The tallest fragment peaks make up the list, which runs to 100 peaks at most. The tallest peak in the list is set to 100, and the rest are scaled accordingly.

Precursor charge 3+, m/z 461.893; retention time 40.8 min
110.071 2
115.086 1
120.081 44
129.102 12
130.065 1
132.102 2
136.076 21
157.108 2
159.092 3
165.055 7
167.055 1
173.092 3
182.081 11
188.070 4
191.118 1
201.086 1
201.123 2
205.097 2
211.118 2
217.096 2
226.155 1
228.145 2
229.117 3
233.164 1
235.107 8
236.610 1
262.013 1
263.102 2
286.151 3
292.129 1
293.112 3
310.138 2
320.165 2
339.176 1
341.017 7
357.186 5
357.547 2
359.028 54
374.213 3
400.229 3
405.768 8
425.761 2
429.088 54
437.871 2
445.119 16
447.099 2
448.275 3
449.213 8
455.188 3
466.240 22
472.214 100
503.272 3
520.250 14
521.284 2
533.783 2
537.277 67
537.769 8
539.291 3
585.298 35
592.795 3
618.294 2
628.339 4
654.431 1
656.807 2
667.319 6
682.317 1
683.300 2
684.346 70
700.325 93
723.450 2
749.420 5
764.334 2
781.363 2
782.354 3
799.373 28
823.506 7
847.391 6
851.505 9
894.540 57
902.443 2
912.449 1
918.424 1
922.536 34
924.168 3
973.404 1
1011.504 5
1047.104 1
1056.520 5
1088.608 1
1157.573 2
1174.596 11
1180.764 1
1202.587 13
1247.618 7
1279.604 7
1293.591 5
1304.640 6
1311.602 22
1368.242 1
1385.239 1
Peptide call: READLDFARQY
Estimated probability: 0.99
Runners-up: none in contention
Modified residues: none; Chemical formula: C60H90N18O20; Monoisotopic mass: 1382.6579 Da; Bond coverage: 9 of 10; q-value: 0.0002; Precursor neutral mass: 1382.657 Da; Order not shown by the fragments: R1-E2
Annotated peaks: 182.081 y1 +Y, 310.138 y2 +Q, 466.240 y3 +R, 537.277 y4 +A, 684.346 y5 +F, 799.373 y6 +D, 912.449 y7 +L, 286.151 b2 +RE, 357.186 b3 +A, 472.214 b4 +D, 236.610 b4 2+, 585.298 b5 +L, 700.325 b6 +D, 847.391 b7 +F, 918.424 b8 +A, 537.769 b9 2+ +R, 1202.587 b10 +Q, 292.129 y2-H2O, 293.112 y2-NH3, 449.213 y3-NH3, 520.250 y4-NH3, 667.319 y5-NH3, 781.363 y6-H2O, 339.176 b3-H2O, 455.188 b4-NH3, 682.317 b6-H2O, 683.300 b6-NH3, 1056.520 b9-H2O, 592.795 b10-H2O 2+, 1174.596 a10, 173.092 internal-EA-CO, 201.086 internal-EA, 201.123 internal-DL-CO, 228.145 internal-AR, 229.117 internal-DL, 235.107 internal-DF-CO, 263.102 internal-DF, 503.272 internal-FARQ, 120.081 imm(F), 136.076 imm(Y)

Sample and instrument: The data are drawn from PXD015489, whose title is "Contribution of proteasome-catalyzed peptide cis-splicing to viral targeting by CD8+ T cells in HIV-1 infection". Sample organism: Homo sapiens. The peptides went into the measurement without being digested by a protease. The experiment used Orbitrap Fusion Lumos as its mass spectrometer.